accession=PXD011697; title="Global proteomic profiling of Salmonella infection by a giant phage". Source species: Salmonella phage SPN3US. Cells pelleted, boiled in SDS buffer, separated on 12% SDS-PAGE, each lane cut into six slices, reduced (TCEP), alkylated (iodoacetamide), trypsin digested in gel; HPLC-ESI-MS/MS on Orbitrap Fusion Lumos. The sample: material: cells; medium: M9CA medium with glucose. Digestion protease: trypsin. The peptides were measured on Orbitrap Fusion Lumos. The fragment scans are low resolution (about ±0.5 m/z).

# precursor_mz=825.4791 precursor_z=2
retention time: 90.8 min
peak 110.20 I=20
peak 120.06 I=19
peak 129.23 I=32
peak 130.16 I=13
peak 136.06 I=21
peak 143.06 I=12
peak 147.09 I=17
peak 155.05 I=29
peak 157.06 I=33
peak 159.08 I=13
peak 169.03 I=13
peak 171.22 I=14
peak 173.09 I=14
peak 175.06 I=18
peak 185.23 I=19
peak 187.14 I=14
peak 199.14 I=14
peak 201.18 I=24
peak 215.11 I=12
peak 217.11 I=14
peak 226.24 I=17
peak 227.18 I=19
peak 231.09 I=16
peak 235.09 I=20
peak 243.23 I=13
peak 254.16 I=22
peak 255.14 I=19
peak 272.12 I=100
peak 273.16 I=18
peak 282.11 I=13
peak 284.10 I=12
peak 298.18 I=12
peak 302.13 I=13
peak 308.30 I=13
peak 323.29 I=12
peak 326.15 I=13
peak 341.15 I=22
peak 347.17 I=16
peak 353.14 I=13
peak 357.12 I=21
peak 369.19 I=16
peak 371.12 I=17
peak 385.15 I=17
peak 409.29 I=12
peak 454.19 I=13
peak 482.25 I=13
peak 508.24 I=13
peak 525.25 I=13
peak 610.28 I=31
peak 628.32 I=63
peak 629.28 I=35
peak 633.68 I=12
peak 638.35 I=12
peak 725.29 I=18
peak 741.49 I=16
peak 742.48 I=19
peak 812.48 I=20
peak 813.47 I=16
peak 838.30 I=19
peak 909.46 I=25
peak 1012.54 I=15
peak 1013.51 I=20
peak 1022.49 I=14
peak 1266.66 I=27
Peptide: GVN(deam)LPGVSIALPALAEK [98%]
PTMs: deamidation on N3
Elemental formula: C75H128N18O23
Precursor error: +2.2 ppm
Explained intensity: 41%
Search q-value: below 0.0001
Precursor neutral mass: 1648.944 Da
Marked peaks:
peak 110.20 I=20 [?]
peak 120.06 I=19 [?]
peak 129.23 I=32 [a2 or y1-H2O]
peak 130.16 I=13 [?]
peak 136.06 I=21 [?]
peak 143.06 I=12 [?]
peak 147.09 I=17 [y1]
peak 155.05 I=29 [?]
peak 157.06 I=33 [b2]
peak 159.08 I=13 [?]
peak 169.03 I=13 [?]
peak 171.22 I=14 [?]
peak 173.09 I=14 [?]
peak 175.06 I=18 [?]
peak 185.23 I=19 [?]
peak 187.14 I=14 [?]
peak 199.14 I=14 [?]
peak 201.18 I=24 [?]
peak 215.11 I=12 [?]
peak 217.11 I=14 [?]
peak 226.24 I=17 [?]
peak 227.18 I=19 [?]
peak 231.09 I=16 [?]
peak 235.09 I=20 [?]
peak 243.23 I=13 [?]
peak 254.16 I=22 [b3-H2O]
peak 255.14 I=19 [?]
peak 272.12 I=100 [b3]
peak 273.16 I=18 [?]
peak 282.11 I=13 [?]
peak 284.10 I=12 [?]
peak 298.18 I=12 [?]
peak 302.13 I=13 [?]
peak 308.30 I=13 [?]
peak 323.29 I=12 [?]
peak 326.15 I=13 [?]
peak 341.15 I=22 [?]
peak 347.17 I=16 [y3]
peak 353.14 I=13 [?]
peak 357.12 I=21 [a4]
peak 369.19 I=16 [?]
peak 371.12 I=17 [?]
peak 385.15 I=17 [b4]
peak 409.29 I=12 [?]
peak 454.19 I=13 [a5]
peak 482.25 I=13 [b5]
peak 508.24 I=13 [?]
peak 525.25 I=13 [?]
peak 610.28 I=31 [a7 or y6-H2O]
peak 628.32 I=63 [y6]
peak 629.28 I=35 [?]
peak 633.68 I=12 [?]
peak 638.35 I=12 [b7]
peak 725.29 I=18 [b8]
peak 741.49 I=16 [y7]
peak 742.48 I=19 [?]
peak 812.48 I=20 [y8]
peak 813.47 I=16 [?]
peak 838.30 I=19 [b9]
peak 909.46 I=25 [b10]
peak 1012.54 I=15 [y10]
peak 1013.51 I=20 [?]
peak 1022.49 I=14 [b11]
peak 1266.66 I=27 [?]